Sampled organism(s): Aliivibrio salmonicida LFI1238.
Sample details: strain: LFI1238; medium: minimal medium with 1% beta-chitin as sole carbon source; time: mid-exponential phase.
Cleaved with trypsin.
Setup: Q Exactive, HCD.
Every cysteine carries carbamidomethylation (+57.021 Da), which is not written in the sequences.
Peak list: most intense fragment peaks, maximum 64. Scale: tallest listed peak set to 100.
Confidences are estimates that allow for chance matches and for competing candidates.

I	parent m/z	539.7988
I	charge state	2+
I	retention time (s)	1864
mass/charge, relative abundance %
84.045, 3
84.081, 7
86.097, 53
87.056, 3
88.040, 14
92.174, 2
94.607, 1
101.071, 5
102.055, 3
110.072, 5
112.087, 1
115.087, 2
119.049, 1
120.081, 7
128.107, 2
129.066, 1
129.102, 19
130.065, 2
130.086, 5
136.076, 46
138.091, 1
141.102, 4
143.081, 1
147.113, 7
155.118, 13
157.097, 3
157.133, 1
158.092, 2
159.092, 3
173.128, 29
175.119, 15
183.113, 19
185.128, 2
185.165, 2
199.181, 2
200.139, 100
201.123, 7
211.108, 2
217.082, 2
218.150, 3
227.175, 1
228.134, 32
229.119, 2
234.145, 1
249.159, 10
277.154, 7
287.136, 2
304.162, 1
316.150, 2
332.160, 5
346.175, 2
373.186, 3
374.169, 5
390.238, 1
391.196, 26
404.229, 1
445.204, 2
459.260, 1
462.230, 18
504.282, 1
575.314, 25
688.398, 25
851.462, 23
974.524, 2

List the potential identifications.
NLYLLASER
Posterior probability: 0.99

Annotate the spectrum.
84.045 imm. E-H2O | 86.097 imm. L/I | 87.056 a1 | 102.055 imm. E | 112.087 imm. R-NH3 | 136.076 imm. Y | 157.133 LA-CO internal | 158.092 y1-NH3 | 175.119 y1 | 185.128 LA internal | 199.181 LL-CO internal | 200.139 a2 | 211.108 b2-NH3 | 217.082 SE internal | 227.175 LL internal | 228.134 b2 | 249.159 LY-CO internal | 277.154 LY internal | 287.136 y2-NH3 | 304.162 y2 | 373.186 b3-H2O | 374.169 b3-NH3 | 390.238 LYL internal | 391.196 b3 | 445.204 y4-NH3 | 462.230 y4 | 504.282 b4 | 575.314 y5 | 688.398 b6 | 851.462 y7

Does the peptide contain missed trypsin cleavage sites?
There are none.